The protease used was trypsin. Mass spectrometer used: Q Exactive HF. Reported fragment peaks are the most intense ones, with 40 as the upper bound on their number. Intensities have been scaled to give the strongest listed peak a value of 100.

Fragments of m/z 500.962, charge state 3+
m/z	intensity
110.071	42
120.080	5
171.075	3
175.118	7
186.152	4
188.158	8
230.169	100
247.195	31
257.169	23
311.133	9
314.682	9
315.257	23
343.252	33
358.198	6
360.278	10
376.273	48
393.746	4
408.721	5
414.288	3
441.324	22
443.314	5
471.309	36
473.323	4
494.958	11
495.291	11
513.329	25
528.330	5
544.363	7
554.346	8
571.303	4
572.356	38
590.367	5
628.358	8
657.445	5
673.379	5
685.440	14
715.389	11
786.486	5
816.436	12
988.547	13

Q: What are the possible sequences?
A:
  (+229.16)-IQTLTSDHK(+229.16) (99%)

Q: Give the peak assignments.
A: 376.27 [y1], 513.33 [y2], 257.17 [y2^2], 628.36 [y3], 314.68 [y3^2], 715.39 [y4], 358.20 [y4^2], 816.44 [y5], 408.72 [y5^2], 343.25 [b1], 471.31 [b2], 572.36 [b3], 685.44 [b4], 786.49 [b5], 988.55 [b7], 571.30 [y8-17^2], 554.35 [b3-18], 315.26 [a1], 443.31 [a2], 544.36 [a3], 657.45 [a4], 494.96 [precursor-18^3], 110.07 [Imm-H], 230.17 [intact tag], 495.29 [precursor-18^3 iso1]

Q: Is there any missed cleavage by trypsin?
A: It has none.

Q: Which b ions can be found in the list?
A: b1, b2, b3, b4, b5 and b7.

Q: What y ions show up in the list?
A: y1, y2, y3, y4 and y5.